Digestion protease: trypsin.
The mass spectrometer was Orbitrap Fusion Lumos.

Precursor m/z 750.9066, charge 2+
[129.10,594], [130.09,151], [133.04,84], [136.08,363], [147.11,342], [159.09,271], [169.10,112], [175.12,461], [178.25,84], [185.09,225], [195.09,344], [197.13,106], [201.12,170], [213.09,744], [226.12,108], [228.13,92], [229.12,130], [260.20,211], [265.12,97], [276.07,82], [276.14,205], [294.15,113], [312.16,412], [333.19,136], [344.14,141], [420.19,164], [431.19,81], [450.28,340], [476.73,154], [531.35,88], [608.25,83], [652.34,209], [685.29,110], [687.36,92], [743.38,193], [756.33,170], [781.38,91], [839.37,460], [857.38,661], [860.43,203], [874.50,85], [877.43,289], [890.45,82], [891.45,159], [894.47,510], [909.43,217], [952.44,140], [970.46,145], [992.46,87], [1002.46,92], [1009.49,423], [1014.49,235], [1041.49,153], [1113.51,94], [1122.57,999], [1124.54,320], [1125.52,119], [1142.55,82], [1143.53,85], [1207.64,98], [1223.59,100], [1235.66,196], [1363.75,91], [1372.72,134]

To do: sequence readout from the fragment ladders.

The neutral mass calculated from the precursor m/z 750.9066 and charge 2+ is 1499.799 Da.

We read the y series from the C-terminus, starting from water plus a proton (19.018):
y1 147.11: +128.09 = K
y2 260.20: +113.09 = L/I
y? 531.35: +271.15 = an unassigned stretch
y? 1363.75: +832.40 = an unassigned stretch
Delta (MH+ - last y): 137.06 = H

Reading from the N-terminal end, the b series starts at a proton (1.007):
b2 195.09: +194.08 = a gap consistent with G + H
b3 294.15: +99.06 = V
b? 685.29: +391.14 = an unassigned stretch
b? 756.33: +71.04 = A
b? 857.38: +101.05 = T
b? 970.46: +113.08 = L/I
b? 1041.49: +71.03 = A
b? 1142.55: +101.06 = T
Mass difference, last b ion to MH+ minus H2O: 340.25 = an unassigned stretch

From b 195.09, y 1363.75 and the neutral mass: 57.03 = G
From b 1142.55, y 260.20 and the neutral mass: 99.06 = V

These steps get as far as HGV[391.14]ATLATVLK, leaving the gaps open. L stands for leucine or isoleucine, which have the same mass.

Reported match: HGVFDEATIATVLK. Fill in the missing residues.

FDE accounts for the 391.14 gap (calc. 391.138).
The whole peptide comes to 1499.798 Da, against 1499.799 measured.

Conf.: firm
Fragment assignments: 129.10 -> y1-H2O, 130.09 -> y1-NH3, 147.11 -> y1, 195.09 -> b2, 260.20 -> y2, 276.14 -> b3-H2O, 294.15 -> b3, 420.19 -> b8-H2O++, 476.73 -> b9-H2O++, 531.35 -> y5, 685.29 -> b6, 756.33 -> b7, 839.37 -> b8-H2O, 857.38 -> b8, 952.44 -> b9-H2O, 970.46 -> b9, 1041.49 -> b10, 1124.54 -> b11-H2O, 1142.55 -> b11, 1207.64 -> y11, 1223.59 -> b12-H2O, 1363.75 -> y13